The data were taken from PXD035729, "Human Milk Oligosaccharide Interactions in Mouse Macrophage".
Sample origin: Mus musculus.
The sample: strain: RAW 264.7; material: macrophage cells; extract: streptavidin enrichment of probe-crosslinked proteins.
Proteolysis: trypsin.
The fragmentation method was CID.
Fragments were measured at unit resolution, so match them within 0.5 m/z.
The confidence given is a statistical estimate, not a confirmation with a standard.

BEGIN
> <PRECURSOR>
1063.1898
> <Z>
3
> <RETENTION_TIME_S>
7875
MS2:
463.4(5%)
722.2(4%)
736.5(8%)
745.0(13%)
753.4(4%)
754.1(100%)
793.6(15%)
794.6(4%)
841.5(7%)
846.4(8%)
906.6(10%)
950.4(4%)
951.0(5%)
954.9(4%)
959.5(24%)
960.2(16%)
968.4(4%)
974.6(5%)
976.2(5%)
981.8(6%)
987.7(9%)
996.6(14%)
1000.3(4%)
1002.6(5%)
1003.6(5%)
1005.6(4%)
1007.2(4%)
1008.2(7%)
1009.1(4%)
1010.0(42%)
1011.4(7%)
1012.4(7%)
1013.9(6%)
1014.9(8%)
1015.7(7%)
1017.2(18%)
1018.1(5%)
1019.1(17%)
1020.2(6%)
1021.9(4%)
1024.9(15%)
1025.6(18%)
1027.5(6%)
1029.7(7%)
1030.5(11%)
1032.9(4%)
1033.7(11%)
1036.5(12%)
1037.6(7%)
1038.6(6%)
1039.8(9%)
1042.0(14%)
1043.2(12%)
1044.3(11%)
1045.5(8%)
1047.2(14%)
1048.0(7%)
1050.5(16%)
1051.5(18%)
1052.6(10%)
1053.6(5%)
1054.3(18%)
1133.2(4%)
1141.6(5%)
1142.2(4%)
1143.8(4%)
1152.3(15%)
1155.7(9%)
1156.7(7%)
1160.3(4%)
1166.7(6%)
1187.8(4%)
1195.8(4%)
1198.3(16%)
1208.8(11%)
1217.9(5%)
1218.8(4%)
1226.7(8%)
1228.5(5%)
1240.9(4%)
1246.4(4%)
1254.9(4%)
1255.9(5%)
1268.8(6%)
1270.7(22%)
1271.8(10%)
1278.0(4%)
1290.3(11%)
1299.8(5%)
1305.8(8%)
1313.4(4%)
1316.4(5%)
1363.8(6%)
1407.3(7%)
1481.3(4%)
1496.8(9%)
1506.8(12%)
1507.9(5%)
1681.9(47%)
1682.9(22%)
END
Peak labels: 463.4: y2 +SK[TMT6plex]; 736.5: y5 +GTD; 793.6: y6 +G; 906.6: y7 +L; 1166.7: y9 +LM[Oxidation]; 1506.8: y13; 754.1: y13 2+; 846.4: y15 2+ +GQ; 959.5: y17 2+ +PE; 1017.2: y18 2+ +D; 1152.3: y20 2+ +NR; 1208.8: y21 2+ +L; 1290.3: y22 2+ +Y; 987.7: y25 3+ +FSF; 1025.6: y26 3+ +I; 1155.7: b9; 1270.7: b10 +D; 1496.8: b12 +PE; 1681.9: b14 +GQ; 841.5: b14 2+; 1141.6: b20 2+; 1198.3: b21 2+ +L; 1226.7: b22 2+ +G; 1305.8: b24 2+ +GT; 1036.5: y8-NH3; 745.0: y13-H2O 2+; 794.6: y6 M+1; 1037.6: y8-NH3 M+1; 1156.7: b9 M+1; 1271.8: b10 M+1; 1507.9: y13 M+1; 1682.9: b14 M+1
Peptide call: NIFSFYLNRDPEGQPGGELM[Oxidation]LGGTDSK[TMT6plex]
Confidence: fair, 65%
Not ruled out: NIFSFYLNRDPEGQP[Oxidation]GGELMLGGTDSK[TMT6plex] (speculative, 35%)
Localization is not certain.
Neutral mass: 3186.548 Da